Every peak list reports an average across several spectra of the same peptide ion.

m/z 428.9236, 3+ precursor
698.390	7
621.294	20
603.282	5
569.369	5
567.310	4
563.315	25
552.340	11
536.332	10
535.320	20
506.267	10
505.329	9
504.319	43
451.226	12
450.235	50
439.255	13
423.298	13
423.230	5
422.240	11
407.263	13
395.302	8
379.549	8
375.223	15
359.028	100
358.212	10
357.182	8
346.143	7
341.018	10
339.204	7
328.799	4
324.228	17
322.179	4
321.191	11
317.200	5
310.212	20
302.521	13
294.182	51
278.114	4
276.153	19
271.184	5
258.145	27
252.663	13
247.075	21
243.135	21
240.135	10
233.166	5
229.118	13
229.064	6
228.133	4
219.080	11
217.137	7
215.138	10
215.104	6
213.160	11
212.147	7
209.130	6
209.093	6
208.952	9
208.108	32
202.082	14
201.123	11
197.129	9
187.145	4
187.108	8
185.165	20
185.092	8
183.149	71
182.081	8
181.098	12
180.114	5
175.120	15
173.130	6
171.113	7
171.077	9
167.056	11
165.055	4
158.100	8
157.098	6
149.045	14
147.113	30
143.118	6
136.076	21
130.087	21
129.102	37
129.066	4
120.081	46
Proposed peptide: LPIVEQTPLFK (0.99)
Modified residues: none | Formula: C62H101N13O16 | Calculated monoisotopic mass: 1283.7489 Da | Intensity explained: 35% | Bonds covered: 7 of 10 | Protein's organism: Escherichia coli
Matched peaks: 147.113 y1, 294.182 y2, 407.263 y3, 504.319 y4, 252.663 y4++, 324.228 b3, 423.298 b4, 552.340 b5, 129.102 y1-H2O, 130.087 y1-NH3, 358.212 y6-H2O++, 183.149 a2, 395.302 a4, 310.212 internal-PIV, 357.182 internal-VEQ, 439.255 internal-PIVE, 567.310 internal-PIVEQ, 120.081 imm F, 505.329 y4 isotope

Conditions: Sample from Escherichia coli. Peptide fragmentation: HCD.